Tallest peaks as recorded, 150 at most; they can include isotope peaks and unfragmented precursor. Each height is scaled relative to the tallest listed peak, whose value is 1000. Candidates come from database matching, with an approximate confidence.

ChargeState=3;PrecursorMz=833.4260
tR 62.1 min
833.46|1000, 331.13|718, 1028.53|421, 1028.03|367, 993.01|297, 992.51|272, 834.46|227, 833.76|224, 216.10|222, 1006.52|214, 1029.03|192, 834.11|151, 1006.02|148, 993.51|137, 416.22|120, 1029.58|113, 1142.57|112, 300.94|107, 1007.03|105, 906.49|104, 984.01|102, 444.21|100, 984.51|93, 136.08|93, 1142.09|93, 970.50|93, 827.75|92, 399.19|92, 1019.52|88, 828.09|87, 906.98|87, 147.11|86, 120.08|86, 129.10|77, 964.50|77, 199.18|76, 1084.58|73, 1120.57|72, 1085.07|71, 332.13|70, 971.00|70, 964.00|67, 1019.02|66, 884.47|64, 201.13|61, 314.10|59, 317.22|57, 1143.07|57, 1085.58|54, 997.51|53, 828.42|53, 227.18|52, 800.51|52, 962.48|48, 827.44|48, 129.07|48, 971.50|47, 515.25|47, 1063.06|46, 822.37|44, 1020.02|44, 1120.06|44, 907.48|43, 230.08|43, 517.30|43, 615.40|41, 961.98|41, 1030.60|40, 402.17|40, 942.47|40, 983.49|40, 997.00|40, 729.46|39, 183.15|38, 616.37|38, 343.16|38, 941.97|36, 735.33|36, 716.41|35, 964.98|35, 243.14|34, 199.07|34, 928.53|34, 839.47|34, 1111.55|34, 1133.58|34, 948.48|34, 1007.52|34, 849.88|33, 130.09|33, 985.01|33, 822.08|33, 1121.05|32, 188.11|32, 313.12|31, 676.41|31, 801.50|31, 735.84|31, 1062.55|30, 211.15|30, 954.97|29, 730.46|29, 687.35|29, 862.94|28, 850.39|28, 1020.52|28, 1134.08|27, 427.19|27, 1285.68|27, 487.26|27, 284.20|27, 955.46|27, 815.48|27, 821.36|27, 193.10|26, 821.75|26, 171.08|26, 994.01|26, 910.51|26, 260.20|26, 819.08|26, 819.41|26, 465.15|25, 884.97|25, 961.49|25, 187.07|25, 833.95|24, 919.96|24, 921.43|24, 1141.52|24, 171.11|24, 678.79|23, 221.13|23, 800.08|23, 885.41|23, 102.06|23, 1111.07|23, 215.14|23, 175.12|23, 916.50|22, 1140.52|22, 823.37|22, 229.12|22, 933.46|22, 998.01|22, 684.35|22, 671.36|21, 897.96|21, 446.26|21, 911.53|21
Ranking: no confident match
Precursor neutral mass: 2497.256 Da

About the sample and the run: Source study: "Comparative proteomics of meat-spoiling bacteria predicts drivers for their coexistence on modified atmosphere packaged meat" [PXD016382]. Sample conditions: material: bacterial cells; medium: meat simulation medium; time: exponential growth phase. The protease here was trypsin. The peptide ions were fragmented by HCD; the mass spectrometer was Q Exactive HF-X.